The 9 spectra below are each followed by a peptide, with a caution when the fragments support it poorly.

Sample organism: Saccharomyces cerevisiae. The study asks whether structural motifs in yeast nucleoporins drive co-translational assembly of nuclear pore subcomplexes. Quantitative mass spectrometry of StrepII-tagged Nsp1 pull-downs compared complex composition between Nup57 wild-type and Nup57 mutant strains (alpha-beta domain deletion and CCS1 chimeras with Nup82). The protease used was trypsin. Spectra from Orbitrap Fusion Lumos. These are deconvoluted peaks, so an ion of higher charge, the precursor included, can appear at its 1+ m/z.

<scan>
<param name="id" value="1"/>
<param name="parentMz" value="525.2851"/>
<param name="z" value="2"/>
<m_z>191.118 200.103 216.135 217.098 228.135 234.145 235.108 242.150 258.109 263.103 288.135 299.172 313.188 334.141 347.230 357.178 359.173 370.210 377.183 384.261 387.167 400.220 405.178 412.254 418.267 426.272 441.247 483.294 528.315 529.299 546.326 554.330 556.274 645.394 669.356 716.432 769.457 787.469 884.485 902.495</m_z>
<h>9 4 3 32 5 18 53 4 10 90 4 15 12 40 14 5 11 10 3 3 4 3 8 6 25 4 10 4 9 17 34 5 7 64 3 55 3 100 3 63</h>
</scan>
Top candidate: FDAAVQALSK - 0.99
Ion assignments:
- y8, 787.47
- b2, 263.10
- y6, 645.39
- y9, 902.50
- y7, 716.43
- a2, 235.11
- b3, 334.14
- y5, 546.33
- y4, 418.27
- y2, 234.15
- y5-NH3, 529.30
- AVQ internal, 299.17
- y3, 347.23
- QAL internal, 313.19
- AAVQ internal, 370.21
- DAA internal, 258.11
- y5-H2O, 528.32
- b4, 405.18
- VQAL internal, 412.25
- DAAV internal, 357.18
- VQ internal, 228.14
- QA internal, 200.10
- AAV internal, 242.15
- b4-H2O, 387.17
- QALS internal, 400.22
- y2-H2O, 216.14
- y9-H2O, 884.49
- y8-H2O, 769.46
- a4, 377.18

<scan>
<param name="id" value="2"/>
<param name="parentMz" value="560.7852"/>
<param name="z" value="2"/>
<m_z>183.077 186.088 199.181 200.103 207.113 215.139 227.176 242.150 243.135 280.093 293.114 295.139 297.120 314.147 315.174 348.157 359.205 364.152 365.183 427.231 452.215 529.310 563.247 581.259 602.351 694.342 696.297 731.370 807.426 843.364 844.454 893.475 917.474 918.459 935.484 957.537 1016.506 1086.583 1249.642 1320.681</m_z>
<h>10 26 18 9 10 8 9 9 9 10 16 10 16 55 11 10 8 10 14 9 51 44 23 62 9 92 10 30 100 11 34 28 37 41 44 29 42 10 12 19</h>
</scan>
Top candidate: NAQLLESW(diox)K - 0.90
Ion assignments:
- y6, 807.43
- y5, 694.34
- y4, 581.26
- b3, 314.15
- y3, 452.22
- y7, 935.48
- y7-NH3, 918.46
- y7-H2O, 917.47
- b2, 186.09
- y4-H2O, 563.25
- LL-CO internal, 199.18
- b3-NH3, 297.12
- y2, 365.18
- y2-NH3, 348.16
- LL internal, 227.18
- QL internal, 242.15
- b4, 427.23
- AQ internal, 200.10
- LE internal, 243.14
- LE-CO internal, 215.14

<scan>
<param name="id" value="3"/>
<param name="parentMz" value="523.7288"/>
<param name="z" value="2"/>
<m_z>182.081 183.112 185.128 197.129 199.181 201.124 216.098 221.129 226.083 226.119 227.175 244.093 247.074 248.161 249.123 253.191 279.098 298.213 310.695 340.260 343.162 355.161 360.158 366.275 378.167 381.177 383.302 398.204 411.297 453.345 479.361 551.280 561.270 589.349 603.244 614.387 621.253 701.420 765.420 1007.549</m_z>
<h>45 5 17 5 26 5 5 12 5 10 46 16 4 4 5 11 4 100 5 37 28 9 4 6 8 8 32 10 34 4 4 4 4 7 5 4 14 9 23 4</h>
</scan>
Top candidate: NEVYDMLY - 0.95
Ion assignments:
- y1, 182.08
- b3, 343.16
- b2, 244.09
- b5, 621.25
- VYD internal, 378.17
- a2, 216.10
- b5-H2O, 603.24
- b2-H2O, 226.08
- DML internal, 360.16

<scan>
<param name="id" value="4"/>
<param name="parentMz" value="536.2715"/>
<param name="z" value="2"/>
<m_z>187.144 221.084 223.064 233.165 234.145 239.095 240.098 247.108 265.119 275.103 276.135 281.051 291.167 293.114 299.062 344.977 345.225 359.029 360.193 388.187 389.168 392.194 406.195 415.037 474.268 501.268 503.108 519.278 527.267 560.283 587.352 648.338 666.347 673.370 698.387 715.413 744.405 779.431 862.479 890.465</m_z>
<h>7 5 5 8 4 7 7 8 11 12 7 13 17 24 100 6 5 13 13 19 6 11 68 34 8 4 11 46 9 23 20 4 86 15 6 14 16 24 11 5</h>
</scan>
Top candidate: unidentified

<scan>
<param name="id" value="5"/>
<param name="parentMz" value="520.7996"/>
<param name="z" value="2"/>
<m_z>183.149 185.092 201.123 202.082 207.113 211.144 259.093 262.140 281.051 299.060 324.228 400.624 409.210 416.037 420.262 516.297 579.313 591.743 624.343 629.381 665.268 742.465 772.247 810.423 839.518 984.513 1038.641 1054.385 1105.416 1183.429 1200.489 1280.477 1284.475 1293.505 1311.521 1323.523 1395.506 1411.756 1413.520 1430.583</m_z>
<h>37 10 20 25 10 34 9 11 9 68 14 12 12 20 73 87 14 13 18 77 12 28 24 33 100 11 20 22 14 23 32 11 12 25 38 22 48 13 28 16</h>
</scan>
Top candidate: SNPILPIMR - 0.99
Ion assignments:
- y7, 839.52
- y4, 516.30
- y5, 629.38
- y7 2+, 420.26
- y6, 742.47
- b2, 202.08
- PIL internal, 324.23

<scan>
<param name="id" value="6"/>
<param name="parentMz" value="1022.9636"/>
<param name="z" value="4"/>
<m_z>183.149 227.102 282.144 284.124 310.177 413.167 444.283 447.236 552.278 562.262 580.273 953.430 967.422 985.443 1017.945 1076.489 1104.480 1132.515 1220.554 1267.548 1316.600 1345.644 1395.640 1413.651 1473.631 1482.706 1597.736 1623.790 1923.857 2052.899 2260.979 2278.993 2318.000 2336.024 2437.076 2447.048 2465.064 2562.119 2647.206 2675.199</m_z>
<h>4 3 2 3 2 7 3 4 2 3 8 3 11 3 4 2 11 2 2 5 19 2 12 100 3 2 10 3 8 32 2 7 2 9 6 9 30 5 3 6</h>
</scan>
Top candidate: EALEHPYLQTYHDPNDEPEGEPIPPSFFEFDHYK selected as M+1 - 0.99
Ion assignments:
- y11, 1413.65
- b17, 2052.90
- b21, 2465.06
- y10, 1316.60
- y11-H2O, 1395.64
- b13, 1597.74
- b21-H2O, 2447.05
- b20, 2336.02
- b5, 580.27
- b16, 1923.86
- b19, 2278.99
- EPEG internal, 413.17
- b23, 2675.20
- a21, 2437.08
- b22, 2562.12
- b17-H2O 2+, 1017.95
- y3, 447.24
- a23, 2647.21
- EP internal, 227.10
- y7, 985.44
- y13, 1623.79
- PEG internal, 284.12
- y4, 562.26
- b16-H2O 2+, 953.43
- b11, 1345.64
- a5, 552.28
- b20-H2O, 2318.00
- b19-H2O, 2260.98
- b12, 1482.71
- y8, 1132.52
- y2, 310.18
- PPS internal, 282.14

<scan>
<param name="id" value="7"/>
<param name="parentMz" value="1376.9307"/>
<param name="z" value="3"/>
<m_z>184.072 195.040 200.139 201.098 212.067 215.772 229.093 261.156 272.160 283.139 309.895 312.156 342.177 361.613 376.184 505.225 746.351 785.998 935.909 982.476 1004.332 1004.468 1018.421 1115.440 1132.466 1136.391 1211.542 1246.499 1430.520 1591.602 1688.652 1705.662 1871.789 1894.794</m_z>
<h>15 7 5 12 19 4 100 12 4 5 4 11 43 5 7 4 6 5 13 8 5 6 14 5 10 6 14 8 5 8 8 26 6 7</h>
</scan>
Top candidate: NNIPVDWTFVHNDVEEDADVINTDENNGNNNNEDNK selected as M+1 - 0.90
Ion assignments:
- b2, 229.09
- b3, 342.18
- y15, 1705.66
- b2-NH3, 212.07
- y9, 1018.42
- y2, 261.16
- a2, 201.10
- PVD internal, 312.16
- y10, 1132.47
- y11, 1246.50
- y15-NH3, 1688.65
- y14, 1591.60
- y3, 376.18
- PVDWTF internal, 746.35
- y10-NH3, 1115.44
- y4, 505.23

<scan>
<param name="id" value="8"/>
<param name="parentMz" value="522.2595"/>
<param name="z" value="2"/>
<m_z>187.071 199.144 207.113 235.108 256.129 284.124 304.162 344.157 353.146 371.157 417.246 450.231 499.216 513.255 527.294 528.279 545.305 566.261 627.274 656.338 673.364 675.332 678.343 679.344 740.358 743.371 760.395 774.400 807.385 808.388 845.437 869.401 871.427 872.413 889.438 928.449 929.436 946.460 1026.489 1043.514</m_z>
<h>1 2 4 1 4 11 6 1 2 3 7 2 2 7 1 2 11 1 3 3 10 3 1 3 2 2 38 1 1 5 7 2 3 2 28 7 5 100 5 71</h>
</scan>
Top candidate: PGESQQIER - 0.99
Ion assignments:
- y8, 946.46
- precursor, 1043.51
- y6, 760.40
- y7, 889.44
- b3, 284.12
- y4, 545.31
- y5, 673.36
- y3, 417.25
- y8-H2O, 928.45
- precursor-H2O 2+, 513.26
- y2, 304.16
- y8-NH3, 929.44
- a3, 256.13
- y7-H2O, 871.43
- b4, 371.16
- b6, 627.27
- y5-NH3, 656.34
- y4-NH3, 528.28
- b8, 869.40
- b5, 499.22
- y6-NH3, 743.37
- y7-NH3, 872.41
- b4-H2O, 353.15
- b7, 740.36
- GE internal, 187.07
- y4-H2O, 527.29
- SQQ internal, 344.16

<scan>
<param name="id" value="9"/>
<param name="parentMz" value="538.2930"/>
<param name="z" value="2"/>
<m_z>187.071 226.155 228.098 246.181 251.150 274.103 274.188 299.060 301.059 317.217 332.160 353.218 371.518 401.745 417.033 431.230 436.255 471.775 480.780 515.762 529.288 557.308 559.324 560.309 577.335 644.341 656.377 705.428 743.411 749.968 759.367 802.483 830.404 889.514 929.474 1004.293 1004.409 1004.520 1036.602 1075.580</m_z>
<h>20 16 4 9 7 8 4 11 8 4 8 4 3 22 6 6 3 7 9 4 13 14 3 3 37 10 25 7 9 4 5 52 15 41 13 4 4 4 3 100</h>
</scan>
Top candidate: DASPKPYAVK - 0.99
Ion assignments:
- precursor, 1075.58
- y7, 802.48
- y8, 889.51
- y5, 577.34
- PKPYAV internal, 656.38
- y7 2+, 401.75
- b2, 187.07
- PK internal, 226.16
- b8, 830.40
- PKPYA internal, 557.31
- b9, 929.47
- precursor-H2O 2+, 529.29
- y2, 246.18
- y9 2+, 480.78
- b3, 274.10
- PYA internal, 332.16
- y9-H2O 2+, 471.78
- y6, 705.43
- PYAV internal, 431.23
- b7, 759.37
- y3, 317.22
- y6 2+, 353.22
- y5-NH3, 560.31
- y8-H2O 2+, 436.26